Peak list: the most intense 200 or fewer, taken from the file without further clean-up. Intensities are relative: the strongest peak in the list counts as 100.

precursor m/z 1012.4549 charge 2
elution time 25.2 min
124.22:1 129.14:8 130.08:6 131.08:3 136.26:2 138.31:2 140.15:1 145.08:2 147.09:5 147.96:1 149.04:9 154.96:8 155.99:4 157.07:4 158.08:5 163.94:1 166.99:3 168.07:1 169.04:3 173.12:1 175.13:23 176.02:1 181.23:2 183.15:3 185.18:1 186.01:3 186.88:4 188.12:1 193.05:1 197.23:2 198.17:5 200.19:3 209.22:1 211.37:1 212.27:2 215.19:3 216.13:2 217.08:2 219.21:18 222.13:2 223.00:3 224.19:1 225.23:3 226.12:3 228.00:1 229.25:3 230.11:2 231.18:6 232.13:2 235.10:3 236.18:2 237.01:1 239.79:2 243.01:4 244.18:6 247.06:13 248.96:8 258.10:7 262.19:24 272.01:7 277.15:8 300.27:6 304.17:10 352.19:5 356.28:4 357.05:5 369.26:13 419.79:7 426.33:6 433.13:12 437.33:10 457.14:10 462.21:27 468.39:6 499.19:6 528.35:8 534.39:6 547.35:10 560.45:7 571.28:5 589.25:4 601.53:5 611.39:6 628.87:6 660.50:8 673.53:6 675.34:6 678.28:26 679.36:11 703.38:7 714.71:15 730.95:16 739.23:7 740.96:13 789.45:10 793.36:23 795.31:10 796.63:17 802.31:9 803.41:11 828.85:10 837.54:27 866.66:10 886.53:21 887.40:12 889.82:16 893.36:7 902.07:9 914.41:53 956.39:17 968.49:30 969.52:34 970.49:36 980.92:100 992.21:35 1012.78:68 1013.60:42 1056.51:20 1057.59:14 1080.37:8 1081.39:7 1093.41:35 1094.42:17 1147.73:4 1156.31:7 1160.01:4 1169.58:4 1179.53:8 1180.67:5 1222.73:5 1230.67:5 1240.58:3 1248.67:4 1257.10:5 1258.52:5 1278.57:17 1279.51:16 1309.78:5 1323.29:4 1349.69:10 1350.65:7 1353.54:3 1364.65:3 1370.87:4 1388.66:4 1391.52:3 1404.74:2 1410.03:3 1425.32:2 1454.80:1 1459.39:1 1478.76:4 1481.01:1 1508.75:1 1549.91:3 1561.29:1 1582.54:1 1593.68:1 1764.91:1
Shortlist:
1. M(ox)VGELEAGKHYDTDAESR (confidence 0.99)
Mods: oxidation on M1
Elemental formula: C83H130N24O33S
Mass error: -0.0 ppm
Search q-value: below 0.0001
Protein: Protein translocase subunit SecA 2 (secA2, A0QYG9)
Protein positions: 248-265
Observed mass: 2022.895 Da
Residues the ladder does not order: M1-V2, T13-D14, A15-E16
Interpreted peaks: y1-NH3 (158.08); y1 (175.13); a2 (219.21); y2-H2O (244.18); b2 (247.06); y2 (262.19); b3 (304.17); b4 (433.13); y4 (462.21); b5-H2O (528.35); y9^2 (547.35); y10^2 (611.39); b6 (675.34); y6 (678.28); y6 iso1 (679.36); y13-H2O^2 (730.95); y7 (793.36); y14^2 (796.63); b8 (803.41); b9-NH3 (914.41); y8 (956.39); y9 (1093.41); y9 iso1 (1094.42); y11 (1278.57); y11 iso1 (1279.51); y12 (1349.69); y12 iso1 (1350.65); y13 (1478.76)

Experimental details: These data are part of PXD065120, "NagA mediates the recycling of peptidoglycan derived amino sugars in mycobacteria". The material is from Mycolicibacterium smegmatis. Recorded for this sample: material: whole cells; medium: Middlebrook 7H9; time: mid-exponential phase (OD600 0.8); genotype: nagA deletion mutant. Protein cleavage by trypsin. Source instrument: Orbitrap Fusion. MS2 resolution: low (0.5 m/z tolerance).